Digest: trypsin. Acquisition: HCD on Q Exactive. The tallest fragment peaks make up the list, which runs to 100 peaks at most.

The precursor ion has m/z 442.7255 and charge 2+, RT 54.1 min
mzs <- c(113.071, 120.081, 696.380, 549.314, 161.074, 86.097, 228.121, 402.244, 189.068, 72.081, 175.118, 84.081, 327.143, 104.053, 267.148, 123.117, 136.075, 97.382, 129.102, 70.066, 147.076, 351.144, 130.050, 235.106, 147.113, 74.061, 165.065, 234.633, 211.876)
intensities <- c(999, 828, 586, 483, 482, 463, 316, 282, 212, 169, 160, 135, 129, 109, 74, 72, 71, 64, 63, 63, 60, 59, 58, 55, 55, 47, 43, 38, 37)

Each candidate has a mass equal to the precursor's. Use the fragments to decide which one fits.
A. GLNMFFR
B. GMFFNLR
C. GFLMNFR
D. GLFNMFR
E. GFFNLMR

B, that is, GMFFNLR. Matched b and y fragment ions: 1 for A, 5 for B, 1 for C, 1 for D and 2 for E.

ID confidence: 0.99
Marked peaks:
y1 175.12
y3 402.24
y4 549.31
y5 696.38
b2 189.07
a2 161.07
immonium L/I 86.10
immonium M 104.05
immonium F 120.08